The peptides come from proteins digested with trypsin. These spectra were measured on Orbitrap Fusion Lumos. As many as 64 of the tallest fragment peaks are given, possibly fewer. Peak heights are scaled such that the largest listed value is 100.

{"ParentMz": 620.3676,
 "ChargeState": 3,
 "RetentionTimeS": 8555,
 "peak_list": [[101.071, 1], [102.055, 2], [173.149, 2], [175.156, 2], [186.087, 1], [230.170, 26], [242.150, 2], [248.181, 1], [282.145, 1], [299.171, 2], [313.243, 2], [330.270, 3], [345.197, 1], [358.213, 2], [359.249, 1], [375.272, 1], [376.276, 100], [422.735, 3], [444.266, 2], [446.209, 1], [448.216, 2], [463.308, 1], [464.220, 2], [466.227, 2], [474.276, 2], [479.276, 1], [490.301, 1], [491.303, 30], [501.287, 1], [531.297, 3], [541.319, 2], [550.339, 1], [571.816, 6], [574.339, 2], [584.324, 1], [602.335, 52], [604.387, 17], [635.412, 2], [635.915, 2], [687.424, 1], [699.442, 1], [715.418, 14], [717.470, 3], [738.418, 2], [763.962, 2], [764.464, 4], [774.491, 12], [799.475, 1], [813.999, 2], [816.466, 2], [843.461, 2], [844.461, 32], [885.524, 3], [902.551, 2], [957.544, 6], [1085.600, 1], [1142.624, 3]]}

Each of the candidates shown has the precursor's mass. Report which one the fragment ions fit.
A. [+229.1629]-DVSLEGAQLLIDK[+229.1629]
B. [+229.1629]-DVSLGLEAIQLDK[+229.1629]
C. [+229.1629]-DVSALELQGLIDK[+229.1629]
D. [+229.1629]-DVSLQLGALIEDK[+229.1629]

C. Match counts for b and y ions: 8 for A, 6 for B, 15 for C and 6 for D.

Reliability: 99%
Fragment ions: 101.071 -> Imm-Q, 102.055 -> Imm-E, 186.087 -> QG internal, 230.170 -> cleaved tag, 242.150 -> LQ internal, 299.171 -> LQG internal, 345.197 -> b1+, 359.249 -> y1-NH3+, 376.276 -> y1+, 444.266 -> b2+, 474.276 -> y2-NH3+, 491.303 -> y2+, 531.297 -> b3+, 574.339 -> a4+, 584.324 -> b4-H2O+, 602.335 -> b4+, 604.387 -> y3+, 687.424 -> a5+, 715.418 -> b5+, 717.470 -> y4+, 774.491 -> y5+, 816.466 -> a6+, 844.461 -> b6+, 885.524 -> y6-NH3+, 902.551 -> y6+, 957.544 -> b7+, 1085.600 -> b8+, 1142.624 -> b9+